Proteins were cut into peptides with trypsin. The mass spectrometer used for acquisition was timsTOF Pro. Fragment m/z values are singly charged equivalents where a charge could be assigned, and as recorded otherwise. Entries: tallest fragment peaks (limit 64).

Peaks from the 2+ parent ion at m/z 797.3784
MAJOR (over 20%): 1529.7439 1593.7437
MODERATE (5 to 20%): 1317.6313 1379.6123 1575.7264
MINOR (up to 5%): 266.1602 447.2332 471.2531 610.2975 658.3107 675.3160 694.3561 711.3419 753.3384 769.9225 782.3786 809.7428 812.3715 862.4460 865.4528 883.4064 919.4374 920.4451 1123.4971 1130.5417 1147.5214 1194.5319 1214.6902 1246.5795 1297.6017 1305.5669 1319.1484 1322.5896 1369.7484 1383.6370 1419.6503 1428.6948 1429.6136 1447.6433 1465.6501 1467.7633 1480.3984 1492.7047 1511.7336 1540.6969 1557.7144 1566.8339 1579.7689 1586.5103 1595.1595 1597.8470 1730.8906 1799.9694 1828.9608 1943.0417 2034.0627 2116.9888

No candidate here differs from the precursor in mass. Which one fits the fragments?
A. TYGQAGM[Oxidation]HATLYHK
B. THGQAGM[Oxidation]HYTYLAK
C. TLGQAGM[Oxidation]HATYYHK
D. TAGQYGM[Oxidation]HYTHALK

Which one? C, TLGQAGM[Oxidation]HATYYHK. b and y ions matched: 4 for A, 2 for B, 16 for C and 3 for D.

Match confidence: 99%
Peak identities: 447.23 [y3], 610.30 [y4], 711.34 [y5], 782.38 [y6], 919.44 [y7], 1123.50 [y9], 1194.53 [y10], 1322.59 [y11], 1379.61 [y12], 1492.70 [y13], 471.25 [b5], 675.32 [b7], 812.37 [b8], 883.41 [b9], 1147.52 [b11], 1447.64 [b13], 266.16 [y2-H2O], 1130.54 [y10-CH4SO], 1305.57 [y11-NH3], 1428.69 [y13-CH4SO], 1246.58 [b12-CH4SO], 1383.64 [b13-CH4SO], 1429.61 [b13-H2O], 1419.65 [a13], 1593.74 [p]